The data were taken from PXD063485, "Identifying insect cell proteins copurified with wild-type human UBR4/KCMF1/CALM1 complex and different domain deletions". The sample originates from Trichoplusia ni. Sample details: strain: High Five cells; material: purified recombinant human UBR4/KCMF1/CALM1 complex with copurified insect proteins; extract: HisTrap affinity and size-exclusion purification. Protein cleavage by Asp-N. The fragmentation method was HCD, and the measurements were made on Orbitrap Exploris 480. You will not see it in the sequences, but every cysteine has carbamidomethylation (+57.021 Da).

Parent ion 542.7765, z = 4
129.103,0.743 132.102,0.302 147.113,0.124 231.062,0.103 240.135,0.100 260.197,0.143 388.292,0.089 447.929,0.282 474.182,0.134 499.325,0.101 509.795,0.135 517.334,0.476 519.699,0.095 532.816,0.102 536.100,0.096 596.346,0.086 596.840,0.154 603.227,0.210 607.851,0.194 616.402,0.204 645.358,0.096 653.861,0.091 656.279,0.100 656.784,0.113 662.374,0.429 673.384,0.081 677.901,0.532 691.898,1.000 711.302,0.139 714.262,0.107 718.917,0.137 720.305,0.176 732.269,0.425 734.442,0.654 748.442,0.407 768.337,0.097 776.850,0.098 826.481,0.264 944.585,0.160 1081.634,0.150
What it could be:
#1 DDKDEEINQHSQLVEKLK [99%]
Theoretical neutral mass: 2167.0757 Da
Precursor error: +0.6 ppm
Cleavages seen: 14 of 17
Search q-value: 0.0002
Source protein: Kinesin-like protein (LOC113504608, A0A7E5WR31)
Protein positions: 437-454
Taxon: Trichoplusia ni
Residues whose order the peaks leave open: K3-D4, N8-Q9
Annotation: y(1)-H2O (129.103) | y(4) (517.334) | y(11)++ (662.374) | b(6) (732.269) | b(5) (603.227) | y(5) (616.402) | b(12)++ (720.305) | y(8) (944.585) | y(10)-NH3++ (596.840) | y(9) (1081.634) | y(2) (260.197) | b(12)-H2O++ (711.302) | y(12)++ (718.917) | b(4) (474.182) | y(1) (147.113) | b(11)++ isotope (656.784) | b(6)-H2O (714.262) | b(2) (231.062) | y(4)-H2O (499.325) | b(11)++ (656.279) | b(13)++ (776.850) | b(13)-NH3++ (768.337) | y(11)-NH3++ (653.861) | y(3) (388.292) | y(10)-H2O++ (596.346)